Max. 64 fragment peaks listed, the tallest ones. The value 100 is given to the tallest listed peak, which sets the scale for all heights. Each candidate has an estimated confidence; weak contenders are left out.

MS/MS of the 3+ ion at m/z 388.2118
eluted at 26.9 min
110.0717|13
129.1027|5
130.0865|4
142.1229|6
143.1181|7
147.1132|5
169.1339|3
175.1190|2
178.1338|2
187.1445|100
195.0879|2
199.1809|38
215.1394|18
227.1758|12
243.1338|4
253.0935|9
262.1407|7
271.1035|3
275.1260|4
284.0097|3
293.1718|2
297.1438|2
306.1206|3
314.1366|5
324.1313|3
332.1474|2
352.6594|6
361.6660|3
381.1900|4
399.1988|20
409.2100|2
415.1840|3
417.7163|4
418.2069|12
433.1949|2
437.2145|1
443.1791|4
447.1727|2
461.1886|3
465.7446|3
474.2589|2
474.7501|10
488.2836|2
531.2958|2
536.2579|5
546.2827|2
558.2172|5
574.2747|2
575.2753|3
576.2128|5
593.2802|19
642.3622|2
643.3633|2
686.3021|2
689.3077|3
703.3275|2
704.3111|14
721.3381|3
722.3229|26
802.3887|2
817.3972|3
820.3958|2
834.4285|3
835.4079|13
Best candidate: TLLLQ(+0.98)GHHDK - confident
Mods: deamidation on Q5
Monoisotopic mass: 1161.6142 Da
Bond coverage: 9 of 9
Protein: WD repeat and FYVE domain-containing protein 1 (WDFY1, Q8IWB7)
Protein positions: 235-244
Observed mass: 1161.614 Da
Order not fixed by the main ion series: none
Fragment annotation: 187.1445 is a2 | 199.1809 is LL-28 internal | 722.3229 is y6 | 399.1988 is y3 | 593.2802 is y5 | 215.1394 is b2 | 704.3111 is y6-18 | 110.0717 is immonium H | 835.4079 is y7 | 227.1758 is LL internal | 418.2069 is y7^2 | 474.7501 is y8^2 | 253.0935 is HD internal | 262.1407 is y2 | 352.6594 is y6-18^2 | 536.2579 is y4 | 147.1132 is y1 | 129.1027 is y1-18 | 130.0865 is y1-17 | 381.1900 is y3-18 | 243.1338 is LQ(+0.98) internal | 275.1260 is HH internal | 324.1313 is Q(+0.98)GH internal | 465.7446 is y8-18^2 | 361.6660 is y6^2 | 461.1886 is Q(+0.98)GHH internal | 817.3972 is y7-18 | 575.2753 is y5-18 | 297.1438 is y5^2 | 447.1727 is GHHD internal | 195.0879 is GH internal | 531.2958 is y9^2 | 332.1474 is GHH internal | 437.2145 is LQ(+0.98)GH internal

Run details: The sample comes from Homo sapiens. Digestion: trypsin. Peptide fragmentation: HCD.